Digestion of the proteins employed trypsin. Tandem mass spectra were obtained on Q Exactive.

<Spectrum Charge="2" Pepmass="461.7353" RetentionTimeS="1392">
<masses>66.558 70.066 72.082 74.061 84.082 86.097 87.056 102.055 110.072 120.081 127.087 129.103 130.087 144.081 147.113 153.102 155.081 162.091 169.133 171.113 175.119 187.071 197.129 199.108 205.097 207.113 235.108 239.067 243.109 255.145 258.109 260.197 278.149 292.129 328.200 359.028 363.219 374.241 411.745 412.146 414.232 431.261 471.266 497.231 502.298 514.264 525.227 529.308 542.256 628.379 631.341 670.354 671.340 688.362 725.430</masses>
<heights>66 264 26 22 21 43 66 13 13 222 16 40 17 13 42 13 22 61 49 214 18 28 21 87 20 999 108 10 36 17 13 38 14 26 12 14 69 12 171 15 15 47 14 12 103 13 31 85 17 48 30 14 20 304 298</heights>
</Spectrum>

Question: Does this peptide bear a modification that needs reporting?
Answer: No reportable modification.

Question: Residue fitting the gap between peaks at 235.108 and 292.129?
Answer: The residue mass of glycine (G) is 57.021, which matches the gap of 57.021.

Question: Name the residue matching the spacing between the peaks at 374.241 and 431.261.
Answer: The interval measures 57.020 and matches glycine (G), residue mass 57.021.

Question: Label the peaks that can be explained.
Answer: 84.082 = immonium K-NH3 | 86.097 = immonium L/I | 87.056 = immonium N | 102.055 = immonium E | 120.081 = immonium F | 129.103 = y1-H2O | 130.087 = y1-NH3 | 147.113 = y1 | 187.071 = GE internal | 205.097 = FG internal | 207.113 = a2 | 235.108 = b2 | 243.109 = AGN internal | 258.109 = GEA internal | 260.197 = y2 | 292.129 = b3 | 374.241 = y3 | 414.232 = y4-NH3 | 431.261 = y4 | 502.298 = y5 | 631.341 = y6 | 670.354 = y7-H2O | 671.340 = y7-NH3 | 688.362 = y7

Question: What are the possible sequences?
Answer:
- SFGEAGNLK: 99%